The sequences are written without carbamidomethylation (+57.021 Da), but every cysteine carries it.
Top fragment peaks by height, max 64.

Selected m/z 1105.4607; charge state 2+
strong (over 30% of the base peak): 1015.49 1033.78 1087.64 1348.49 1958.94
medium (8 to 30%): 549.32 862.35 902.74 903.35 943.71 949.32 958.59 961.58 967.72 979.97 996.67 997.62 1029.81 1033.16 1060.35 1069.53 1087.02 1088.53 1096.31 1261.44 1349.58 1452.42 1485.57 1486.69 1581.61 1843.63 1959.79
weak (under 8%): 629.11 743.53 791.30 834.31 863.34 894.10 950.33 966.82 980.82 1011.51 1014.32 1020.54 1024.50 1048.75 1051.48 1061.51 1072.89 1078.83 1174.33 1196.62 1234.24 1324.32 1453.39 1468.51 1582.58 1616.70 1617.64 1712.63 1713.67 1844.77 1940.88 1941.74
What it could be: {"IYEGMMHSSCQQEMMDVK[Label:13C(6)]": "high"}
Chemical formula: C83[13C]6H142N24O31S5 | Error: -0.4 ppm | Backbone bonds with an ion: 14 of 17 | From protein: Acyl-protein thioesterase 1 (Lypla1, P97823) | Residues: 202-219 | Species: Mus musculus | Stretches of unproven order: I1-Y2, G4-M5
Peak annotations:
1014.32	y8
1174.33	y9
1261.44	y10
1348.49	y11
1485.57	y12
743.53	y12^2
1616.70	y13
902.74	y15^2
967.72	y16^2
862.35	b7
949.32	b8
1452.42	b12
1581.61	b13
791.30	b13^2
1712.63	b14
1843.63	b15
979.97	b16^2
1029.81	b17^2
1468.51	y12-NH3
958.59	y16-H2O^2
834.31	a7
1096.31	precursor-H2O^2
863.34	b7+i
950.33	b8+i
1349.58	y11+i
1453.39	b12+i
1486.69	y12+i
1582.58	b13+i
1617.64	y13+i
1713.67	b14+i
1844.77	b15+i

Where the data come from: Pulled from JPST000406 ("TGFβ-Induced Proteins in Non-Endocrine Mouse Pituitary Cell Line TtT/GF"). Sampled organism(s): Mus musculus. Conditions of this sample: strain: TtT/GF; material: cultured cells; silac mix: vehicle (light) and SB431542 TGFβ receptor I inhibitor (heavy); fraction: fraction 5. Proteins were proteolysed with trypsin. These spectra were measured on LTQ Orbitrap. Fragment masses are of low resolution, good to about 0.5 m/z.